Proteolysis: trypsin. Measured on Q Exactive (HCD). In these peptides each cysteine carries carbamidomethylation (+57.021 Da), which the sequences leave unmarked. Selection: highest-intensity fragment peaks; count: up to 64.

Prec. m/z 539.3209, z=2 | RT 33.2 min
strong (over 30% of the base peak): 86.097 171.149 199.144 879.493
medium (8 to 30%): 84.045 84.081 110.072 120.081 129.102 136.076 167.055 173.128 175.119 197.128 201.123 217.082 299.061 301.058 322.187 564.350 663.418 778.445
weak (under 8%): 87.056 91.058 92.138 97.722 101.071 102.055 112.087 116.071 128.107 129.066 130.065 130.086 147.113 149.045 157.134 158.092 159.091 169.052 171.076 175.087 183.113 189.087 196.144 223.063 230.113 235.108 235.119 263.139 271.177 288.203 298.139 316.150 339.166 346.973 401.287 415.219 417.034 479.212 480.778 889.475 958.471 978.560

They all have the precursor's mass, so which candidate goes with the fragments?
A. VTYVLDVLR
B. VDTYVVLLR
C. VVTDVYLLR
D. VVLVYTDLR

Candidate C: VVTDVYLLR.

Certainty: 0.99
Matched peaks: 175.119 is y1 | 288.203 is y2 | 401.287 is y3 | 564.350 is y4 | 663.418 is y5 | 778.445 is y6 | 879.493 is y7 | 978.560 is y8 | 199.144 is b2 | 415.219 is b4 | 158.092 is y1-17 | 271.177 is y2-17 | 480.778 is y8-18(2+) | 171.149 is a2 | 173.128 is internal VT-28 | 183.113 is internal VT-18 | 189.087 is internal TD-28 | 201.123 is internal VT | 217.082 is internal TD | 263.139 is internal VY | 298.139 is internal VTD-18 | 316.150 is internal VTD | 479.212 is internal TDVY | 86.097 is Imm-L/I | 112.087 is Imm-R-17 | 136.076 is Imm-Y